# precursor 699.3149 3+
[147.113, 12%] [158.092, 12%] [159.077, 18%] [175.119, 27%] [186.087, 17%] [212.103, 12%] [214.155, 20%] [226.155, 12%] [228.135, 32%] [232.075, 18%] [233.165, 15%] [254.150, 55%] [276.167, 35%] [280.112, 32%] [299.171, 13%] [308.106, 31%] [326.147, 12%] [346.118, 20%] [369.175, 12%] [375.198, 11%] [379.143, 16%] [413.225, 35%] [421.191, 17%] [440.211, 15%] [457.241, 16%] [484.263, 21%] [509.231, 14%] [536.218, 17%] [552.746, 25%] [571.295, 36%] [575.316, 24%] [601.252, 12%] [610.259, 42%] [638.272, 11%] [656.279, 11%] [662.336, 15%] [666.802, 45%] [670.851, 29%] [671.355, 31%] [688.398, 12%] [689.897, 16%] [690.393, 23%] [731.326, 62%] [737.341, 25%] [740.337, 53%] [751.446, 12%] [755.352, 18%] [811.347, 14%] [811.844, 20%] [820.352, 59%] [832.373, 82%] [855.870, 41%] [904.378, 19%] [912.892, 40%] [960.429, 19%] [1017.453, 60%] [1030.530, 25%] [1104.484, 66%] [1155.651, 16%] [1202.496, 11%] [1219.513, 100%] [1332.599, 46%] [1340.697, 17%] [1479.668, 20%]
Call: GTINAC(+57.02)FLN(+0.98)SGQTC(+57.02)SAHTR [99%]
PTMs: carbamidomethylation on C6, deamidation on N9 and carbamidomethylation on C14; Formula: C84H134N28O31S2; Theoretical neutral mass: 2094.9211 Da; Precursor mass error: +0.8 ppm; Backbone bonds with an ion: 17 of 18; Taxon: Cupriavidus necator; Observed mass: 2094.923 Da
Assignments: 1219.513 [y11] | 832.373 [y7] | 1104.484 [y10] | 731.326 [y6] | 1017.453 [y9] | 820.352 [y14^2] | 254.150 [b3-H2O] | 740.337 [y13^2] | 1332.599 [y12] | 666.802 [y12^2] | 610.259 [y11^2] | 855.870 [y15^2] | 912.892 [y16^2] | 571.295 [y5] | 276.167 [y2] | 413.225 [y3] | 280.112 [internal C(+57.02)F-CO] | 228.135 [internal IN] | 308.106 [internal C(+57.02)F] | 175.119 [y1] | 552.746 [y10^2] | 484.263 [y4] | 1479.668 [y13] | 346.118 [internal NAC(+57.02)] | 811.844 [y14-NH3^2] | 904.378 [y16-NH3^2] | 960.429 [y8] | 159.077 [b2] | 232.075 [internal AC(+57.02)] | 421.191 [internal C(+57.02)FL] | 186.087 [internal NA] | 536.218 [internal C(+57.02)FLN(+0.98)] | 457.241 [b5] | 379.143 [internal AC(+57.02)F] | 440.211 [b5-NH3] | 509.231 [y9^2] | 811.347 [y14-H2O^2] | 299.171 [internal INA] | 369.175 [b4-NH3] | 601.252 [y11-H2O^2] | 158.092 [y1-NH3] | 1202.496 [y11-NH3]

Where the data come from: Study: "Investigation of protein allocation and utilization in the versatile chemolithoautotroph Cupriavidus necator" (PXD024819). Organism(s): Cupriavidus necator H16. Recorded for this sample: strain: H16 (DSM 428); genome: GCA_000009285.2; material: whole cells; setting: chemostat steady state; medium: minimal medium, ammonium limitation (fructose carbon source); dilution rate: 0.20 per hour. Digest: trypsin. Instrument: Q Exactive HF; fragmentation: HCD.